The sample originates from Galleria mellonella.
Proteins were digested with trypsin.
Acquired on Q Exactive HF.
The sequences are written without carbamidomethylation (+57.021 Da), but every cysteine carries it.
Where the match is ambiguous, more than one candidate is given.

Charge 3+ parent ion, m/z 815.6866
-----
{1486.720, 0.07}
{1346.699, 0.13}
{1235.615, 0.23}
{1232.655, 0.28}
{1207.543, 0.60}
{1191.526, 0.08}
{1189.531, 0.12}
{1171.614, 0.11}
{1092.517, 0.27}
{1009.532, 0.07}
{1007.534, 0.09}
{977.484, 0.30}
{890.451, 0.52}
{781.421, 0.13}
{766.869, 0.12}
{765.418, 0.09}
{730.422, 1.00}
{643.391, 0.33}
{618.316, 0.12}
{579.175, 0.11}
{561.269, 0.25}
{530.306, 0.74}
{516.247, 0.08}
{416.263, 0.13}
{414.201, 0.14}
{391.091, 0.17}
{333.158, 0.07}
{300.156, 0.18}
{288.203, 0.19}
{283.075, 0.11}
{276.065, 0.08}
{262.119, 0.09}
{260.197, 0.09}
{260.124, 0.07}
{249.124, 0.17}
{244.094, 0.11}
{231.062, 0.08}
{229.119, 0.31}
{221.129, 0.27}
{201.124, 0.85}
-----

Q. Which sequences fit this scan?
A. DIANFSTCDDVDDSCSINQLR 99%

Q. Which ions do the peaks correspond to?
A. 730.422 y(6) | 201.124 a(2) | 530.306 y(4) | 1207.543 y(10) | 890.451 y(7) | 643.391 y(5) | 229.119 b(2) | 977.484 y(8) | 1092.517 y(9) | 561.269 b(5) | 288.203 y(2) | 300.156 b(3) | 391.091 int CDD | 414.201 b(4) | 416.263 y(3) | 1189.531 y(10)-18 | 262.119 int NF | 276.065 int CD | 231.062 int DD | 333.158 int ANF

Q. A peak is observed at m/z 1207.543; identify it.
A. At m/z 1207.543: y(10), corresponding to the last 10 residues (DDSCSINQLR), charge 1+.

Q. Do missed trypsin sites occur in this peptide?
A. There are none.

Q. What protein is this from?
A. MD-2-related lipid-recognition protein-like (LOC113512908, A0A6J1WFM3), residues 20 to 40.

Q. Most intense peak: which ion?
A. It is y(6) at m/z 730.422: the last 6 residues (SINQLR), charge 1+.